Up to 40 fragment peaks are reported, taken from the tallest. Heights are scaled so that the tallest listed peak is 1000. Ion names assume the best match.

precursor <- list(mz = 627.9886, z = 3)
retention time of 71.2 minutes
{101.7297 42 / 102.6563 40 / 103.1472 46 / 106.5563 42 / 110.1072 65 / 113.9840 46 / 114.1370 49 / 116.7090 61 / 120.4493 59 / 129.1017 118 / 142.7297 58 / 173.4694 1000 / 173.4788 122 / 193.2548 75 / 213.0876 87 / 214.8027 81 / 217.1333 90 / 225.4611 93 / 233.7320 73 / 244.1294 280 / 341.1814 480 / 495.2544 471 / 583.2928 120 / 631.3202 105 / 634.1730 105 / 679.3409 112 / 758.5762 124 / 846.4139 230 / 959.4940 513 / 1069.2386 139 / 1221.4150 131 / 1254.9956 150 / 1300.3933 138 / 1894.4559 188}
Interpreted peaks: 244.1294 = y2 +PQ | 341.1814 = y3 +P | 495.2544 = y5 +PG | 679.3409 = y7 +PS | 213.0876 = b2 +DP | 631.3202 = b6 | 846.4139 = b9 +SGA | 959.4940 = b10 +L
Best candidate: DPLPAHSGALPFPSPGPPQ (0.90)
Mods: none; Mass error: +1.0 ppm; Bond coverage: 8 of 18; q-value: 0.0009; Protein: Tyrosine-protein phosphatase non-receptor type 23 (PTPN23, Q9H3S7); Residues: 1025-1043; Organism: Homo sapiens; Order not shown by the fragments: D1-P2, L3-H6, S7-A9, P11-F12, P13-S14, P15-G16, P18-Q19

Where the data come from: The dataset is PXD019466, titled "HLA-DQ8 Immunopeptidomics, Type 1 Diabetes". Sample origin: Homo sapiens. The peptides under study were measured in the absence of a protease digestion step. Note that the instrument was Orbitrap Fusion.